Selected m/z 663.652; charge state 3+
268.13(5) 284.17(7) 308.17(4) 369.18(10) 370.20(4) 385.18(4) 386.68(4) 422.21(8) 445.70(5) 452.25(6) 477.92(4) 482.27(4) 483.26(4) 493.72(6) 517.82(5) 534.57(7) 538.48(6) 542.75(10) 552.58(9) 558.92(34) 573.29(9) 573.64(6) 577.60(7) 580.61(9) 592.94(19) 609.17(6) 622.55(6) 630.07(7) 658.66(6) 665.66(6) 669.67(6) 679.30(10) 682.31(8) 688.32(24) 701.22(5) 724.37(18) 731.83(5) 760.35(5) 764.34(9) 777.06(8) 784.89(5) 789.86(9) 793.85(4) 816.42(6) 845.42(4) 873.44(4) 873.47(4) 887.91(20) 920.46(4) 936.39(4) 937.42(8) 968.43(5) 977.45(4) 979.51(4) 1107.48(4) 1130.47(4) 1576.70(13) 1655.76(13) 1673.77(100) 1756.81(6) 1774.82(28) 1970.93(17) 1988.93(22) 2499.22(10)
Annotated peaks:
- y15, 1673.77
- y16, 1774.82
- y5, 688.32
- precursor, 1988.93
- y16^2, 887.91
- y14, 1576.70
- y15-H2O, 1655.76
- y2, 284.17
- b5-H2O, 452.25
- y6, 816.42
- y16-H2O, 1756.81
- y12^2, 731.83
- y13^2, 760.35
- y7, 873.44
Rank 1: TLTPGGHAEHDGKPFC[+57.0215]HK
Confidence: 99%
Calculated monoisotopic mass: 1987.9323 Da; Matched intensity: 42%; Bond coverage: 9 of 17; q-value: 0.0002; Protein match: Cysteine-rich protein 2 (CRIP2, P52943); Location: 38-55; Organism: Homo sapiens; Observed mass: 1987.934 Da

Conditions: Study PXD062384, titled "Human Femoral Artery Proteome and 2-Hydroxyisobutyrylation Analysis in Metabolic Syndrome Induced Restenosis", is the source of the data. Species sampled: Homo sapiens. Proteins were cut into peptides with trypsin. The peptides were measured on timsTOF Pro. Fragments with a clear isotope pattern were recalculated as singly charged ions.